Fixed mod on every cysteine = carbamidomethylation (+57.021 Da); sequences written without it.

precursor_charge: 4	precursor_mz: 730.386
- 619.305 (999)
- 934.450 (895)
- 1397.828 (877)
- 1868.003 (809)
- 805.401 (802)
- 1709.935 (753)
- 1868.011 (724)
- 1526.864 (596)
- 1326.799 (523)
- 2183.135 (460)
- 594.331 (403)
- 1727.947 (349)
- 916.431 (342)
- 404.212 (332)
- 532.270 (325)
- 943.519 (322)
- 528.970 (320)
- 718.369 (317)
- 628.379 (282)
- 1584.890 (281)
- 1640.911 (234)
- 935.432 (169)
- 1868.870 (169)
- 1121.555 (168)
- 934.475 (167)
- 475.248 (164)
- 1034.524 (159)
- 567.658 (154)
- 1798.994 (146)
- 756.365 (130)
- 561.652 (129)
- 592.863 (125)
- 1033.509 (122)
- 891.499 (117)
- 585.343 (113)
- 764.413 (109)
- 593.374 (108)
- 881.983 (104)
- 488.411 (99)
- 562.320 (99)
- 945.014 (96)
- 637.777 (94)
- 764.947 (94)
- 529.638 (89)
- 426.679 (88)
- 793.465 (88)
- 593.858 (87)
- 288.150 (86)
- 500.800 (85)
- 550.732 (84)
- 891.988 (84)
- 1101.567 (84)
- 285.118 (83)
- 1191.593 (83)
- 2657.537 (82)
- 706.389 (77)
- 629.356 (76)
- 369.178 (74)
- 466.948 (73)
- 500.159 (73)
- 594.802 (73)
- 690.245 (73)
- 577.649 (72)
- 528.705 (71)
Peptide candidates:
#1 KVITVRPTAFAAAAEGGSASVESVSGADAAK (99%)
Modifications: none
Formula: C125H208N36O44
Calculated mass: 2917.5145 Da
Explained intensity: 64%
Bonds covered: 16 of 30
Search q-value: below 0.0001
Precursor neutral mass: 2917.515 Da
Interpreted peaks:
- 619.305 (999) [y7+]
- 934.450 (895) [y10+]
- 1397.828 (877) [b14+]
- 1868.003 (809) [b20-H2O+]
- 805.401 (802) [y9+]
- 1709.935 (753) [b18-H2O+]
- 1868.011 (724) [?]
- 1526.864 (596) [b15+]
- 1326.799 (523) [b13+]
- 2183.135 (460) [b23-H2O+]
- 594.331 (403) [?]
- 1727.947 (349) [b18+]
- 916.431 (342) [y10-H2O+]
- 404.212 (332) [y4+]
- 532.270 (325) [y6+]
- 943.519 (322) [b20++]
- 528.970 (320) [?]
- 718.369 (317) [y8+]
- 628.379 (282) [b12++]
- 1584.890 (281) [?]
- 1640.911 (234) [b17+]
- 935.432 (169) [?]
- 1868.870 (169) [?]
- 1121.555 (168) [?]
- 934.475 (167) [?]
- 475.248 (164) [y5+]
- 1034.524 (159) [?]
- 567.658 (154) [?]
- 1798.994 (146) [b19+]
- 756.365 (130) [?]
- 561.652 (129) [?]
- 592.863 (125) [b11++]
- 1033.509 (122) [y11+]
- 891.499 (117) [?]
- 585.343 (113) [?]
- 764.413 (109) [?]
- 593.374 (108) [?]
- 881.983 (104) [?]
- 488.411 (99) [?]
- 562.320 (99) [?]
- 945.014 (96) [?]
- 637.777 (94) [?]
- 764.947 (94) [?]
- 529.638 (89) [?]
- 426.679 (88) [?]
- 793.465 (88) [?]
- 593.858 (87) [?]
- 288.150 (86) [?]
- 500.800 (85) [?]
- 550.732 (84) [?]
- 891.988 (84) [?]
- 1101.567 (84) [?]
- 285.118 (83) [?]
- 1191.593 (83) [y13+]
- 2657.537 (82) [?]
- 706.389 (77) [?]
- 629.356 (76) [?]
- 369.178 (74) [?]
- 466.948 (73) [?]
- 500.159 (73) [?]
- 594.802 (73) [?]
- 690.245 (73) [?]
- 577.649 (72) [?]
- 528.705 (71) [?]

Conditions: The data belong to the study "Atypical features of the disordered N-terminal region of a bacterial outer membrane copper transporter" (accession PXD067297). Biological source: Caulobacter vibrioides NA1000. Recorded for this sample: strain: NA1000; medium: PYE. The peptides come from proteins digested with trypsin. Data acquired on timsTOF Pro.